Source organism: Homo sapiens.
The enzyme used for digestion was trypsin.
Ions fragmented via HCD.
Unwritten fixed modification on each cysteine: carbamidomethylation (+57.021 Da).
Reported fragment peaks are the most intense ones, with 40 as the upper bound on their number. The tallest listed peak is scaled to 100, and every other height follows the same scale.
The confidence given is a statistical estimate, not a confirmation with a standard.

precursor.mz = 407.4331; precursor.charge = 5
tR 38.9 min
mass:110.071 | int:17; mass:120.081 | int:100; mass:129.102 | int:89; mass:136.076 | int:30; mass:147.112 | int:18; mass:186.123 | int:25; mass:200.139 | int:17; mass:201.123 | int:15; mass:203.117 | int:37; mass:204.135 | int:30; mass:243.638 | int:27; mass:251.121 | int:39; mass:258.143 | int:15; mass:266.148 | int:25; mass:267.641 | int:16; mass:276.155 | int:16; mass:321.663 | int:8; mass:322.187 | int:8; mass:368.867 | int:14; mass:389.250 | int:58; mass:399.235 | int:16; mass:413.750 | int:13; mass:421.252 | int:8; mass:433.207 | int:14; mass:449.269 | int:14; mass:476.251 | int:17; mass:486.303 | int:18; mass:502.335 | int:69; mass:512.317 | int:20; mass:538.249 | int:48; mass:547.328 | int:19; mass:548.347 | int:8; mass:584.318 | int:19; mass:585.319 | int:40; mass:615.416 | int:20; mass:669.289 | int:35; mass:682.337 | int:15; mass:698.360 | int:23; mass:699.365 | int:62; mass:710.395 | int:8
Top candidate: AKEFMANFHKTLILGKGK (prob. 90%)
Mods: none; Molecular formula: C94H153N25O23S; Calculated mass: 2032.1292 Da; Bonds covered: 7 of 17; Species: Homo sapiens; Neutral mass: 2032.129 Da
Annotated peaks: 147.112 (y1) | 204.135 (y2) | 389.250 (y4) | 502.335 (y5) | 615.416 (y6) | 200.139 (b2) | 476.251 (b4) | 129.102 (y1-H2O) | 186.123 (y2-H2O) | 110.071 (imm. H) | 120.081 (imm. F)